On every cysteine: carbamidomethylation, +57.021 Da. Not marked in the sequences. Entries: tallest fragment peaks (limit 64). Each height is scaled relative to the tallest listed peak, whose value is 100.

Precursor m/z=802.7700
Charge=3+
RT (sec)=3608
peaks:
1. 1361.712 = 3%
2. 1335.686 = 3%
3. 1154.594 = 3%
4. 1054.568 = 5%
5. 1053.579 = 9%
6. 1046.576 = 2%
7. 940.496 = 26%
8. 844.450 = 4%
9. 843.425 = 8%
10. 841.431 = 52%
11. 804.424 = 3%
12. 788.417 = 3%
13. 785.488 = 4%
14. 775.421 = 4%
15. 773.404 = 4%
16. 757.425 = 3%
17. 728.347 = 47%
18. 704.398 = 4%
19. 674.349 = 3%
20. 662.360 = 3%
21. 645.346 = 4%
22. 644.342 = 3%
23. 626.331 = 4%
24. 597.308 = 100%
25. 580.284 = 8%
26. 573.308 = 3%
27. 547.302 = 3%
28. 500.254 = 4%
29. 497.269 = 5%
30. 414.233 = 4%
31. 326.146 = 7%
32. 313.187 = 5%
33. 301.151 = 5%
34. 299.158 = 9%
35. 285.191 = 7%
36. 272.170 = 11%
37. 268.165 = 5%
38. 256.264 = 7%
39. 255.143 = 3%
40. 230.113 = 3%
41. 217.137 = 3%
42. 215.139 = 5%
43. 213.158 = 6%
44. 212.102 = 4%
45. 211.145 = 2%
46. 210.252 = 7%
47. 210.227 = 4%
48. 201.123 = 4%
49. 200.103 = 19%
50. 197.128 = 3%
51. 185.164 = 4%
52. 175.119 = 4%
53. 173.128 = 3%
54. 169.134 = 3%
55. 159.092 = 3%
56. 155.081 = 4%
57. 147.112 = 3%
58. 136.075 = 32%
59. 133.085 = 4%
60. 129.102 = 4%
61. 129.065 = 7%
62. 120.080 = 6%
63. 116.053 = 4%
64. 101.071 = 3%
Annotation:
101.071 → a2
120.080 → imm(F)
129.065 → b2
136.075 → imm(Y)
173.128 → IS-CO internal
175.119 → y1
185.164 → LV-CO internal
197.128 → LT-H2O internal
200.103 → b3
201.123 → IS internal
212.102 → PN internal
213.158 → LV internal
215.139 → LT internal
255.143 → y2-NH3
272.170 → y2
285.191 → a4
299.158 → y5^2
313.187 → b4
326.146 → PNN internal
414.233 → b5
497.269 → b6-H2O
500.254 → y4
580.284 → y5-NH3
597.308 → y5
644.342 → b7-H2O
662.360 → b7
728.347 → y6
757.425 → b8-H2O
775.421 → b8
841.431 → y7
844.450 → b9-H2O
940.496 → y8
1046.576 → b11
1053.579 → y9
1335.686 → b14-H2O
Top candidate: GAALTTFISLAGSYLVLMPNNPR
Assignment confidence: very high
Modifications: none | Chemical formula: C109H176N28O31S | Calculated mass: 2405.2777 Da | Mass error: +4.3 ppm | Backbone bonds with an ion: 15 of 22 | Stretches of unproven order: G1-A2, T6-F7, S9-A11, G12-Y14

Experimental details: enzyme=trypsin. Instrument used: Q Exactive HF-X.